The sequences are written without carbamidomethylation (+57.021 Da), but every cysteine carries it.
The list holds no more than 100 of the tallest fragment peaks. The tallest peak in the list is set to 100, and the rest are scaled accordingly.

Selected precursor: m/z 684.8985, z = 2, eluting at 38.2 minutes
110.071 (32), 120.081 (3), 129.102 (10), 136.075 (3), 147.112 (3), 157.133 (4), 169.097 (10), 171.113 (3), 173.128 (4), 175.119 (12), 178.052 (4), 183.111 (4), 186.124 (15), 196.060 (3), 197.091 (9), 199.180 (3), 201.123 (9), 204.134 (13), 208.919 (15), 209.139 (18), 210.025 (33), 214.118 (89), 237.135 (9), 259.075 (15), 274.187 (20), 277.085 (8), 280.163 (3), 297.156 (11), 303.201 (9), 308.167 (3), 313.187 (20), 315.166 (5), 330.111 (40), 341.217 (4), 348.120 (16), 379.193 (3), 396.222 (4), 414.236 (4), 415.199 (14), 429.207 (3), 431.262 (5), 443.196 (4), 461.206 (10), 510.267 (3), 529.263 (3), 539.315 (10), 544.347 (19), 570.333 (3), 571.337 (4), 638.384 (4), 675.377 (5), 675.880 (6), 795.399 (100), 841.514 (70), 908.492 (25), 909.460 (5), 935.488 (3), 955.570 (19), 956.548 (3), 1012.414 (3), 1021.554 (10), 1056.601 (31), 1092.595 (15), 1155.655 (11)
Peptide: VNVTNPTVLQVGK
Est. probability: 99%
Modifications: none
Monoisotopic mass: 1367.7773 Da
Precursor mass error: +3.8 ppm
Share of listed intensity explained: 44%
Bonds covered: 9 of 12
Protein's organism: Amycolatopsis mediterranei
Precursor neutral mass: 1367.782 Da
Order not fixed by the main ion series: V1-N2, P6-V8
Ions assigned:
m/z 147.11: y1
m/z 204.13: y2
m/z 303.20: y3
m/z 431.26: y4
m/z 544.35: y5
m/z 841.51: y8
m/z 955.57: y9
m/z 1056.60: y10
m/z 1155.66: y11
m/z 214.12: b2
m/z 313.19: b3
m/z 414.24: b4
m/z 129.10: y1-H2O
m/z 197.09: b2-NH3
m/z 396.22: b4-H2O
m/z 510.27: b5-H2O
m/z 186.12: a2
m/z 675.88: precursor-H2O^2+
m/z 297.16: int NVT-H2O
m/z 315.17: int NVT
m/z 341.22: int VLQ
m/z 429.21: int NVTN
m/z 539.32: int PTVLQ
m/z 638.38: int PTVLQV

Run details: In terms of species, the sample is from Amycolatopsis mediterranei S699. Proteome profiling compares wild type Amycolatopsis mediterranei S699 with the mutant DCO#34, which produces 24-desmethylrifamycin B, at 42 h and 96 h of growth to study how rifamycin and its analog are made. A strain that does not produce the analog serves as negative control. Protein digestion was performed with trypsin. The peptides were measured on Q Exactive.